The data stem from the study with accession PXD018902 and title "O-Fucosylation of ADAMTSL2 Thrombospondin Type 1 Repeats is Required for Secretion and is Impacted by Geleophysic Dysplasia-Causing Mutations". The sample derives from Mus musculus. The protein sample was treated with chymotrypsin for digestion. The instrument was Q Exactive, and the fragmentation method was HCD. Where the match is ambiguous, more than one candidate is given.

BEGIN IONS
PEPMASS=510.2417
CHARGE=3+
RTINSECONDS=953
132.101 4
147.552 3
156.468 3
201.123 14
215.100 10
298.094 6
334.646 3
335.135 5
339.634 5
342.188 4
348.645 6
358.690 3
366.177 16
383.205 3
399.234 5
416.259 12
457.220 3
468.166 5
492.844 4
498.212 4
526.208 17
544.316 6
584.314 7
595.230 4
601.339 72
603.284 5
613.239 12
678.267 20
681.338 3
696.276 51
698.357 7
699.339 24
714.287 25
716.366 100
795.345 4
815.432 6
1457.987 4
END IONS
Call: DLHC[Carbamidomethyl]STVDGQRQL [99%]
Formula: C61H101N21O23S | Monoisotopic mass: 1527.7100 Da | Intensity explained: 86% | Organism: Mus musculus | Neutral mass: 1527.703 Da | Peptide ends: one end was not made by the enzyme
Peak annotations: y1 at 132.101; y3 at 416.259; y4 at 544.316; y5 at 601.339; y6 at 716.366; y6²⁺ at 358.690; y7 at 815.432; b3 at 366.177; b4 at 526.208; b5 at 613.239; b6 at 714.287; y3-NH3 at 399.234; y5-NH3 at 584.314; y6-H2O at 698.357; y6-NH3 at 699.339; b5-H2O at 595.230; b6-H2O at 696.276; b6-H2O²⁺ at 348.645; b7-H2O at 795.345; a2 at 201.123; a4 at 498.212; int. VD at 215.100; int. HC[Carbamidomethyl] at 298.094; int. GQR at 342.188